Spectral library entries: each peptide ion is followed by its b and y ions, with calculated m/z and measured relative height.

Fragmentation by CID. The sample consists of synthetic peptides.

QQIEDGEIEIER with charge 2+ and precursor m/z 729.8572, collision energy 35
257.124	6	b2
304.162	23	y2
370.208	5	b3
417.246	43	y3
423.222	1	y7²⁺
499.251	3	b4
545.257	3	y9²⁺
546.288	88	y4
601.799	28	y10²⁺
614.278	6	b5
659.372	75	y5
665.828	2	y11²⁺
671.299	1	b6
788.415	15	y6
800.342	4	b7
845.436	100	y7
913.426	5	b8
960.463	88	y8
1042.469	4	b9
1089.506	66	y9
1155.553	3	b10
1202.590	34	y10
1284.595	2	b11
1330.649	1	y11

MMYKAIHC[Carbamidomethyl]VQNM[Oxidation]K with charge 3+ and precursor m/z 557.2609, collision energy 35
263.088	8	b2
294.148	2	y2
313.145	1	b5²⁺
318.163	1	y5²⁺
398.178	6	y6²⁺
408.191	4	y3
426.152	4	b3
438.217	7	b7²⁺
466.707	11	y7²⁺
518.232	11	b8²⁺
523.250	3	y8²⁺
536.250	100	y4
554.247	1	b4
567.766	1	b9²⁺
622.816	12	y10²⁺
625.284	3	b5
631.796	3	b10²⁺
635.318	10	y5
688.817	4	b11²⁺
704.347	98	y11²⁺
738.368	10	b6
762.335	5	b12²⁺
769.867	45	y12²⁺
795.349	11	y6
875.427	5	b7
932.408	3	y7
1035.457	1	b8
1045.492	1	y8
1116.529	1	y9
1134.526	1	b9
1262.584	1	b10

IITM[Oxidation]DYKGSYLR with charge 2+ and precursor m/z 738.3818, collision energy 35
227.175	2	b2
288.203	2	y2
328.223	2	b3
362.211	1	y6²⁺
443.743	3	y7²⁺
451.266	7	y3
475.258	1	b4
501.256	4	y8²⁺
538.298	4	y4
574.774	8	y9²⁺
590.285	8	b5
595.320	38	y5
625.298	100	y10²⁺
681.840	19	y11²⁺
723.415	22	y6
753.349	1	b6
881.444	2	b7
886.478	41	y7
938.465	2	b8
1001.505	16	y8
1025.497	3	b9
1148.541	3	y9
1188.561	1	b10
1249.588	12	y10
1301.645	2	b11
1362.672	1	y11

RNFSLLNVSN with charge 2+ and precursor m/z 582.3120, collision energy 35
220.093	39	y2
271.151	1	b2
309.672	1	b5²⁺
319.161	11	y3
366.214	1	b6²⁺
418.220	4	b3
423.235	5	b7²⁺
433.204	24	y4
472.769	47	b8²⁺
505.252	5	b4
516.285	56	b9²⁺
546.288	17	y5
618.336	20	b5
659.372	4	y6
731.420	47	b6
746.404	4	y7
845.463	30	b7
893.473	2	y8
944.531	100	b8
1031.563	33	b9

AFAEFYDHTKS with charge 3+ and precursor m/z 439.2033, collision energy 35
168.100	1	y3²⁺
219.113	8	b2
234.145	1	y2
236.629	1	y4²⁺
290.150	1	b3
294.143	1	y5²⁺
335.193	1	y3
375.674	1	y6²⁺
419.193	1	b4
449.209	3	y7²⁺
472.251	1	y4
491.209	1	b8²⁺
513.730	4	y8²⁺
541.733	1	b9²⁺
549.249	100	y9²⁺
566.261	1	b5
587.278	1	y5
605.780	1	b10²⁺
622.783	3	y10²⁺
729.324	1	b6
750.342	1	y6
844.351	1	b7
897.410	1	y7
1082.458	1	b9

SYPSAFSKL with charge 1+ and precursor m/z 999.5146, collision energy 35
347.229	4	y3
435.187	1	b4
494.297	10	y4
506.225	5	b5
565.334	6	y5
652.366	3	y6
653.293	12	b6
740.325	11	b7
749.419	100	y7
868.420	11	b8
912.483	2	y8

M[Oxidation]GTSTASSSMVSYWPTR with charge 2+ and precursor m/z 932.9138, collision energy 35
276.167	1	y2
306.112	2	b3
373.219	56	y3
393.144	1	b4
494.192	5	b5
520.255	2	y8²⁺
559.299	76	y4
565.229	4	b6
607.287	1	y10²⁺
652.261	7	b7
686.322	3	y12²⁺
722.362	27	y5
736.846	2	y13²⁺
739.293	23	b8
780.362	7	y14²⁺
809.394	100	y6
826.325	12	b9
830.885	4	y15²⁺
859.396	5	y16²⁺
908.462	34	y7
957.365	4	b10
1039.503	23	y8
1056.434	18	b11
1126.535	26	y9
1143.466	7	b12
1213.567	35	y10
1300.599	42	y11
1306.529	19	b13
1371.636	21	y12
1472.684	8	y13
1492.608	25	b14
1559.716	13	y14
1589.661	1	b15
1690.709	2	b16
1717.785	1	y16

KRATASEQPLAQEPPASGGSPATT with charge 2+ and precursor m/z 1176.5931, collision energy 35
356.240	1	b3
389.203	2	y4
457.288	1	b4
476.235	1	y5
528.325	1	b5
533.257	1	y6
590.278	1	y7
615.357	1	b6
641.349	1	b12²⁺
677.310	3	y8
705.870	1	b13²⁺
744.400	11	b7
748.347	1	y9
754.397	1	b14²⁺
838.442	1	b16²⁺
845.400	5	y10
872.458	25	b8
881.958	2	b17²⁺
910.469	2	b18²⁺
938.979	2	b19²⁺
942.453	97	y11
969.511	1	b9
982.495	19	b20²⁺
1031.022	1	b21²⁺
1066.540	12	b22²⁺
1071.495	5	y12
1082.595	14	b10
1112.546	2	y23²⁺
1117.064	22	b23²⁺
1153.632	15	b11
1199.554	2	y13
1270.591	4	y14
1281.691	19	b12
1383.675	2	y15
1410.734	100	b13
1480.728	14	y16
1507.786	4	b14
1604.839	1	b15
1608.786	2	y17
1675.876	7	b16
1737.829	1	y18
1762.908	3	b17
1819.930	1	b18
1824.861	1	y19
1876.951	1	b19
1895.898	1	y20
1963.983	2	b20

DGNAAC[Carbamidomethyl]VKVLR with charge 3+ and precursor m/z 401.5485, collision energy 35
173.056	10	b2
175.119	3	y1
194.139	1	y3²⁺
258.187	20	y4²⁺
287.099	12	b3
288.203	5	y2
307.721	7	y5²⁺
358.136	12	b4
387.271	9	y3
387.736	40	y6²⁺
408.687	1	b8²⁺
423.255	100	y7²⁺
429.173	1	b5
458.773	81	y8²⁺
514.763	1	b10²⁺
515.795	50	y9²⁺
544.306	5	y10²⁺
589.203	1	b6
614.435	1	y5
688.272	1	b7
774.465	1	y6
845.503	1	y7
916.540	1	y8

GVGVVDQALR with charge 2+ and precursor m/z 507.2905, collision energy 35
157.097	4	b2
175.119	4	y1
214.119	8	b3
288.203	8	y2
313.187	29	b4
351.201	4	y6²⁺
359.240	5	y3
400.735	2	y7²⁺
412.255	18	b5
429.246	16	y8²⁺
478.780	1	y9²⁺
487.299	6	y4
527.282	3	b6
602.326	36	y5
655.341	2	b7
701.394	100	y6
726.378	6	b8
800.462	4	y7
839.462	9	b9
857.484	26	y8

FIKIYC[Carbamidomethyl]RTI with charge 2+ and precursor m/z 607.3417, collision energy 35
233.150	16	y2
261.160	6	b2
275.144	1	y4²⁺
333.205	1	b5²⁺
389.251	14	y3
389.255	14	b3
477.266	93	y7²⁺
491.271	6	b7²⁺
502.339	44	b4
533.807	12	y8²⁺
541.794	17	b8²⁺
549.281	17	y4
665.402	6	b5
712.345	100	y5
825.429	79	y6
825.433	79	b6
953.524	32	y7
981.534	1	b7
1066.608	1	y8
1082.582	1	b8

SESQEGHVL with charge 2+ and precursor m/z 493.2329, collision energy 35
213.129	1	y4²⁺
217.082	45	b2
231.170	3	y2
304.114	7	b3
341.680	1	y6²⁺
368.229	5	y3
378.151	1	b7²⁺
385.196	20	y7²⁺
425.251	25	y4
427.686	13	b8²⁺
432.173	6	b4
449.717	2	y8²⁺
554.293	23	y5
561.215	12	b5
618.237	1	b6
682.352	11	y6
755.295	5	b7
769.384	100	y7
854.364	6	b8
898.427	1	y8

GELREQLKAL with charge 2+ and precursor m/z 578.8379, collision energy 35
187.071	1	b2
203.139	3	y2
293.153	1	b5²⁺
300.155	1	b3
331.234	7	y3
357.182	1	b6²⁺
413.725	1	b7²⁺
429.264	1	y7²⁺
444.318	3	y4
456.257	3	b4
477.772	16	b8²⁺
485.806	37	y8²⁺
513.291	100	b9²⁺
550.327	1	y9²⁺
572.377	1	y5
585.299	2	b5
701.419	1	y6
713.358	12	b6
826.442	61	b7
857.520	1	y7
954.537	13	b8
970.604	1	y8
1025.574	1	b9